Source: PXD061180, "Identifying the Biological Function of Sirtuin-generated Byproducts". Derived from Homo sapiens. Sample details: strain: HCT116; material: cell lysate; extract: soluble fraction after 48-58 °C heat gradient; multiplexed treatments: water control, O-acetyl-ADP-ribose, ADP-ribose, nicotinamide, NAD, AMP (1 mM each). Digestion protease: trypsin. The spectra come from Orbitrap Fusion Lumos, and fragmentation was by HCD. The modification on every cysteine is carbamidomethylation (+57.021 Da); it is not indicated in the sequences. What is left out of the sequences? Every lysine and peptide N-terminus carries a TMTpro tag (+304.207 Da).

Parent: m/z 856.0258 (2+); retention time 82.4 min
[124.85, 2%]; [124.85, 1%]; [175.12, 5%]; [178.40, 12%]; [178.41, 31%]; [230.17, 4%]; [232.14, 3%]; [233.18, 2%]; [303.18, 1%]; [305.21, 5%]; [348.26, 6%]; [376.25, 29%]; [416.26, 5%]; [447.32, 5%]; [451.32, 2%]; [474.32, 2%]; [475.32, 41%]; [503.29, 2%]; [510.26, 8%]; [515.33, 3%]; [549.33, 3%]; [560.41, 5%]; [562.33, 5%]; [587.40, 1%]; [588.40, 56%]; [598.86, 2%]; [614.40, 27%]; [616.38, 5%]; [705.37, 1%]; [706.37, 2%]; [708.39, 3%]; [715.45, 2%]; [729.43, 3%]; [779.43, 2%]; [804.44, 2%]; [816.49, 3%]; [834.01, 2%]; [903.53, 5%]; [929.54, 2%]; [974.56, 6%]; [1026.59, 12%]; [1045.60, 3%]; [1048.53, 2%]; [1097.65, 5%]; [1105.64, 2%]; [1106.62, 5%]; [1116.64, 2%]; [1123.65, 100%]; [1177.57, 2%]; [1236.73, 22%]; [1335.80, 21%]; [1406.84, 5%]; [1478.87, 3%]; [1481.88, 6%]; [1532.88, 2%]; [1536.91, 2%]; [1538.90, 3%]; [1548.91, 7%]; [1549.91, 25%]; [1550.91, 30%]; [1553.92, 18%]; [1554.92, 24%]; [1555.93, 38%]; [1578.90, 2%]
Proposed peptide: AVLPPTVDVVALGR, very high
Mods: only the fixed ones; Formula: C72[13C]7H136N18[15N]2O21; Monoisotopic mass: 1710.0364 Da; Error: +0.4 ppm; Intensity explained: 58%; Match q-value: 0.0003; Measured neutral mass: 1710.037 Da; Peptide ends: one end was not made by the enzyme
Marked peaks:
- 175.12: y1
- 232.14: y2
- 305.21: whole tag
- 348.26: a1
- 376.25: b1
- 416.26: y4
- 447.32: a2
- 475.32: b2
- 510.26: int PPTVD
- 515.33: y5
- 560.41: a3
- 562.33: y11^2
- 588.40: b3
- 614.40: y6
- 729.43: y7
- 929.54: y9
- 1026.59: y10
- 1097.65: b8
- 1105.64: y11-18
- 1106.62: y11-17
- 1123.65: y11
- 1236.73: y12
- 1335.80: y13